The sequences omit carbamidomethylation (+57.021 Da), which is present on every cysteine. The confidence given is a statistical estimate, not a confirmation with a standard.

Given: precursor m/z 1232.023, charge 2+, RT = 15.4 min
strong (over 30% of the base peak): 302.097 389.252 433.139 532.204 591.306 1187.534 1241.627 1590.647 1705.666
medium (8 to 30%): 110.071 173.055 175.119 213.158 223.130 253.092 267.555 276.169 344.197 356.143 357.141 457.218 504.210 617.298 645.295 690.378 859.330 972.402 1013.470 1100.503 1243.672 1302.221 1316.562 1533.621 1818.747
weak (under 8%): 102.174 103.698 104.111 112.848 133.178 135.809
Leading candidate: DGEMVLLDGGCESSCYVSDITR (high)
Bond coverage: 17 of 21 | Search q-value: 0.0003 | Precursor neutral mass: 2462.031 Da
Interpreted peaks:
y14+	1590.647
b3+	302.097
b4+	433.139
b5+	532.204
y3+	389.252
y15+	1705.666
y10+	1187.534
y5+	591.306
a5+	504.210
b6+	645.295
y16+	1818.747
y1+	175.119
y2+	276.169
y11+	1316.562
a6+	617.298
y9+	1100.503
y13+	1533.621
y8+	1013.470
y6+	690.378
VL internal	213.158
MVL internal	344.197
b2+	173.055

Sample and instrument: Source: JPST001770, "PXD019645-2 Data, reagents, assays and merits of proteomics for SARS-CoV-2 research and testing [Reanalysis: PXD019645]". Proteolysis was carried out with trypsin. MS/MS acquired on Orbitrap Fusion Lumos.